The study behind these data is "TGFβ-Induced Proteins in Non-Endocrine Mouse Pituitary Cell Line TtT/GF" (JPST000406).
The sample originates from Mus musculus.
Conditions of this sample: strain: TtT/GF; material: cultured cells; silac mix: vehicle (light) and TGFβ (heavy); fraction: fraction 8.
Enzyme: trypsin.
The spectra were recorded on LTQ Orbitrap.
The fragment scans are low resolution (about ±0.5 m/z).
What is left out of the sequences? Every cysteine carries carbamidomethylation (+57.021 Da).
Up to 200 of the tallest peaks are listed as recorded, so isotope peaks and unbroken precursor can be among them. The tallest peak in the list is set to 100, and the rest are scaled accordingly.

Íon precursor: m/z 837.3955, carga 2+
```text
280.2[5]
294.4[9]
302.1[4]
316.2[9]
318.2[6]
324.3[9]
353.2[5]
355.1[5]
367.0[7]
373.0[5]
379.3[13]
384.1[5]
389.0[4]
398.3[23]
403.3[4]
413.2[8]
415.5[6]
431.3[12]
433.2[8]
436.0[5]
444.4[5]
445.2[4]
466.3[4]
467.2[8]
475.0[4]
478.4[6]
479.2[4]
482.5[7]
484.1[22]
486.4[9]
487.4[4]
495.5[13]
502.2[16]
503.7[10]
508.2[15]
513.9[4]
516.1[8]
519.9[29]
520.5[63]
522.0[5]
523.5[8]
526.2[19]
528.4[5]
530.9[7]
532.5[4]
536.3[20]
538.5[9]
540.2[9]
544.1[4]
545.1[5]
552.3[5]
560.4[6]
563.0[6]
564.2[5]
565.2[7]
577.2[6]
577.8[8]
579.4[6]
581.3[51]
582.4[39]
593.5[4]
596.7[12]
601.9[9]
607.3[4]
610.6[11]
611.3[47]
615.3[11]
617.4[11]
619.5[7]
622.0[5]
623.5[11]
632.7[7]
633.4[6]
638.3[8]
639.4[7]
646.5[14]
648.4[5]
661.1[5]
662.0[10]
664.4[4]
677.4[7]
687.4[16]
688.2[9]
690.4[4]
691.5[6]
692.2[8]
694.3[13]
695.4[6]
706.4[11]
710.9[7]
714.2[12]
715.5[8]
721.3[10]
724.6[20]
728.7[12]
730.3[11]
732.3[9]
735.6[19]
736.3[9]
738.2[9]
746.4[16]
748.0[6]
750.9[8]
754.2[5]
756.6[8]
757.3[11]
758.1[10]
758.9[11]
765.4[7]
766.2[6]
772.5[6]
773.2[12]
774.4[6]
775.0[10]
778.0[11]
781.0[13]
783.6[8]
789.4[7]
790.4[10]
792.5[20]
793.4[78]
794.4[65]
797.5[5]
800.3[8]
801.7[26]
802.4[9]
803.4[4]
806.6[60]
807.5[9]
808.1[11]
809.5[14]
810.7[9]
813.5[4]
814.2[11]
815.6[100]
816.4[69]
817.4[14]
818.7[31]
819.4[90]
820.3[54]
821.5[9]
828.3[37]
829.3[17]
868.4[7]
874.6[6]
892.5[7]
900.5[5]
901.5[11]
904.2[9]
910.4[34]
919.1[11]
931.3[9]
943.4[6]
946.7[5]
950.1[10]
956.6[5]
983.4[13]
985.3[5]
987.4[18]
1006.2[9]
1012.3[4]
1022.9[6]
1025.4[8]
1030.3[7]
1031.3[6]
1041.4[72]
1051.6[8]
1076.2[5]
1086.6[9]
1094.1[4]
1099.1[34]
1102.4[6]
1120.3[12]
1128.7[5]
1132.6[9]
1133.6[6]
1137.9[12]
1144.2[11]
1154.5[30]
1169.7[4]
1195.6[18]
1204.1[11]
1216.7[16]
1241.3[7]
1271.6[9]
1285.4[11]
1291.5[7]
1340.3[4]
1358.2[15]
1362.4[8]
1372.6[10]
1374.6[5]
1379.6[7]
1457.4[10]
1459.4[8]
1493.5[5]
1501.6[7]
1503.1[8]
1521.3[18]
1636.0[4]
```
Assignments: 316.2 y2, 479.2 y3, 536.3 y4, 910.4 y8, 1041.4 y9, 1154.5 y10, 577.8 y10^2+, 1372.6 y12, 730.3 y13^2+, 302.1 b3, 633.4 b6, 1051.6 b10, 1195.6 b12, 706.4 y6-H2O, 502.2 b5-H2O, 615.3 b6-H2O, 746.4 b7-H2O, 828.3 parent-H2O^2+
Call: TLSSMIMADTSGYYK[+6.0201]
ID confidence: high, 99%
PTMs: a heavy SILAC label on K15 | Molecular formula: C66[13C]6H114N16O25S2 | Calculated mass: 1672.7784 Da | Matched intensity: 13% | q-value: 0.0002 | Protein: Annexin A8 (Anxa8, O35640) | Position in protein: 302-316 | Organism: Mus musculus | Order not shown by the fragments: T1-L2, S4-M5, A8-T10, Y14-K15